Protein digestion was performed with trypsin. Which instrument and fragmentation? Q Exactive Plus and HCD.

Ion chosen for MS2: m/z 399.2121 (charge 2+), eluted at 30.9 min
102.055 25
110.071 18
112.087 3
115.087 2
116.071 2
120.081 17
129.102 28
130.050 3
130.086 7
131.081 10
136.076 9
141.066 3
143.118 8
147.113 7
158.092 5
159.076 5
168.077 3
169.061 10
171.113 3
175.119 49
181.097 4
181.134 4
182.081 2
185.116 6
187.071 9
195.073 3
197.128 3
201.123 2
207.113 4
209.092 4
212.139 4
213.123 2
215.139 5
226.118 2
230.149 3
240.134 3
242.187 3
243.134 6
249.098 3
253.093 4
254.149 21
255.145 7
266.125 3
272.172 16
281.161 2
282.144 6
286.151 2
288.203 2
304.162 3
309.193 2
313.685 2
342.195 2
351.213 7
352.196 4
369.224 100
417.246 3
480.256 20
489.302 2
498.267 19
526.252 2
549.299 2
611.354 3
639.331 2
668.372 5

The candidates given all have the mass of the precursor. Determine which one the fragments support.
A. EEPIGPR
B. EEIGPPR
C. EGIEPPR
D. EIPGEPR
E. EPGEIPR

C (EGIEPPR).

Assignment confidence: near certain, 99%
Peak annotations:
| m/z | ion |
|---|---|
| 175.119 | y1 |
| 272.172 | y2 |
| 369.224 | y3 |
| 498.267 | y4 |
| 611.354 | y5 |
| 668.372 | y6 |
| 187.071 | b2 |
| 526.252 | b5 |
| 158.092 | y1-NH3 |
| 255.145 | y2-NH3 |
| 351.213 | y3-H2O |
| 352.196 | y3-NH3 |
| 480.256 | y4-H2O |
| 169.061 | b2-H2O |
| 282.144 | b3-H2O |
| 102.055 | a1 |
| 159.076 | a2 |
| 143.118 | GI-CO internal |
| 171.113 | GI internal |
| 215.139 | IE-CO internal |
| 243.134 | IE internal |
| 112.087 | imm(R-NH3) |